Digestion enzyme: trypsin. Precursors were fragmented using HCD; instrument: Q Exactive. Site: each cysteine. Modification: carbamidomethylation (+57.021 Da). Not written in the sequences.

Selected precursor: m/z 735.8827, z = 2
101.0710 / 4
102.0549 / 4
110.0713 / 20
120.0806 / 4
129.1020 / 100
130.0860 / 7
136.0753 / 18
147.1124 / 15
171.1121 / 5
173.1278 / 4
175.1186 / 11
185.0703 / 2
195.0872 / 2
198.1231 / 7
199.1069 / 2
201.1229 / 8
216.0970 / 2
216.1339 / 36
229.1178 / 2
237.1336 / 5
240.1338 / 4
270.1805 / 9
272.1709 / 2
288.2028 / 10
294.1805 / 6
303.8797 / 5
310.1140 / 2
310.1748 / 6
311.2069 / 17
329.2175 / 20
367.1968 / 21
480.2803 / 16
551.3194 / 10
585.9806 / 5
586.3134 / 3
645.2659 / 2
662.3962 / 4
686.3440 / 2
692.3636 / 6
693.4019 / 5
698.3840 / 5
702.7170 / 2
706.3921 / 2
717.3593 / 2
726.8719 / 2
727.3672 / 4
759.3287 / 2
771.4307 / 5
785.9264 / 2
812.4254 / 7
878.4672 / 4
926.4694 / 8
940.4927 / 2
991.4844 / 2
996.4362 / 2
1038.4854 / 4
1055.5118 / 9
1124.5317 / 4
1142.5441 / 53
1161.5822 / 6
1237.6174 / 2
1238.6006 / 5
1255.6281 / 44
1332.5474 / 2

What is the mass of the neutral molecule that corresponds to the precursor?
The m/z less the proton mass (1.00728), all multiplied by 2, is 1469.751 Da.

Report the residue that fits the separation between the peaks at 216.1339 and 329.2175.
The separation is 113.0836, consistent with leucine or isoleucine (L/I) at residue mass 113.0841.

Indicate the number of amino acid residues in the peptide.
13 residues long.

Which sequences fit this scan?
  SKLSQ(+0.98)NNFALGYK (prob. 95%)

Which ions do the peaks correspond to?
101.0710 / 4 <?>
102.0549 / 4 <?>
110.0713 / 20 <?>
120.0806 / 4 <F immonium>
129.1020 / 100 <y1-H2O>
130.0860 / 7 <y1-NH3>
136.0753 / 18 <Y immonium>
147.1124 / 15 <y1>
171.1121 / 5 <internal LG>
173.1278 / 4 <internal LS-CO>
175.1186 / 11 <?>
185.0703 / 2 <?>
195.0872 / 2 <?>
198.1231 / 7 <b2-H2O>
199.1069 / 2 <b2-NH3>
201.1229 / 8 <internal LS>
216.0970 / 2 <?>
216.1339 / 36 <b2>
229.1178 / 2 <?>
237.1336 / 5 <?>
240.1338 / 4 <?>
270.1805 / 9 <?>
272.1709 / 2 <?>
288.2028 / 10 <?>
294.1805 / 6 <?>
303.8797 / 5 <?>
310.1140 / 2 <?>
310.1748 / 6 <y2>
311.2069 / 17 <b3-H2O>
329.2175 / 20 <b3>
367.1968 / 21 <y3>
480.2803 / 16 <y4>
551.3194 / 10 <y5>
585.9806 / 5 <?>
586.3134 / 3 <?>
645.2659 / 2 <?>
662.3962 / 4 <?>
686.3440 / 2 <?>
692.3636 / 6 <y12++>
693.4019 / 5 <?>
698.3840 / 5 <y6>
702.7170 / 2 <?>
706.3921 / 2 <?>
717.3593 / 2 <?>
726.8719 / 2 <precursor-H2O++>
727.3672 / 4 <precursor-NH3++>
759.3287 / 2 <?>
771.4307 / 5 <?>
785.9264 / 2 <?>
812.4254 / 7 <y7>
878.4672 / 4 <?>
926.4694 / 8 <y8>
940.4927 / 2 <?>
991.4844 / 2 <b9>
996.4362 / 2 <?>
1038.4854 / 4 <y9-NH3>
1055.5118 / 9 <y9>
1124.5317 / 4 <y10-H2O>
1142.5441 / 53 <y10>
1161.5822 / 6 <b11>
1237.6174 / 2 <y11-H2O>
1238.6006 / 5 <y11-NH3>
1255.6281 / 44 <y11>
1332.5474 / 2 <?>